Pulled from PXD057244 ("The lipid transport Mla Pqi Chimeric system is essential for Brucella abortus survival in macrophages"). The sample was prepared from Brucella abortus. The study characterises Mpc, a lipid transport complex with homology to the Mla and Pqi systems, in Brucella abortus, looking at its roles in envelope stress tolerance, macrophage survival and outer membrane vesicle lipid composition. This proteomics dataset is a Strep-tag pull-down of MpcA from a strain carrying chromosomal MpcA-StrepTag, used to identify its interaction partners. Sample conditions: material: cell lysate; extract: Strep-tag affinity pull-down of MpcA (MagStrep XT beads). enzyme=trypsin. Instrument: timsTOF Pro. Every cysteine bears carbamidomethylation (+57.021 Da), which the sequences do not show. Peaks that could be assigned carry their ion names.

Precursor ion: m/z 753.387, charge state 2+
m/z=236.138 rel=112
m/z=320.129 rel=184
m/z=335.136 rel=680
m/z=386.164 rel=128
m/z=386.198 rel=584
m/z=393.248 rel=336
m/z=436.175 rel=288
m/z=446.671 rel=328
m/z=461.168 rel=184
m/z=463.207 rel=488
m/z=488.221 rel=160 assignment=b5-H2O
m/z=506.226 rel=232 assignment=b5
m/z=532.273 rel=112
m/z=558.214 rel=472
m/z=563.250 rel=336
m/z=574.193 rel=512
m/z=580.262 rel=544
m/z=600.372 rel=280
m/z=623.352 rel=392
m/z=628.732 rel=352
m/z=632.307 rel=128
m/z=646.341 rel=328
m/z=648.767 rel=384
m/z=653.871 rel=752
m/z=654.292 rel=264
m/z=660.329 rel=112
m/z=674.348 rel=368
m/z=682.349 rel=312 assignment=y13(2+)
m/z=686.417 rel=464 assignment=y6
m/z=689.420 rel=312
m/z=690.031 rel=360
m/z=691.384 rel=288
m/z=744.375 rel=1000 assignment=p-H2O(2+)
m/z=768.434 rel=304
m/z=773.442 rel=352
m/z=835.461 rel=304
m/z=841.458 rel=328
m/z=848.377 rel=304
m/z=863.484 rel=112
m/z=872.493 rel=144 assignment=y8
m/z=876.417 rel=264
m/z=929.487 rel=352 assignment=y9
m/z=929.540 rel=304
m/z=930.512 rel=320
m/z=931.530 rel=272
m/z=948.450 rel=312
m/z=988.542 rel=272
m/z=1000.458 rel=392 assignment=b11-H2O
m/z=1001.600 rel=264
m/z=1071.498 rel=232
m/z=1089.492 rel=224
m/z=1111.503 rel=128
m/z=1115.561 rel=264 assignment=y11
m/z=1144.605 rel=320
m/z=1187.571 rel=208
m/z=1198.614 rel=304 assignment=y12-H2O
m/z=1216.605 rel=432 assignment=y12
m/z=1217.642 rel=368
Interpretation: AAFTDAGGEVVEAIR (confident, 99%)
Chemical formula: C65H104N18O23
Cleavages seen: 7 of 14
Source protein: Leu/Ile/Val-binding protein homolog 6 (BruAb2_0578, Q578E0)
Location: 179-193
Residues whose order the peaks leave open: G8-E9, V10-R15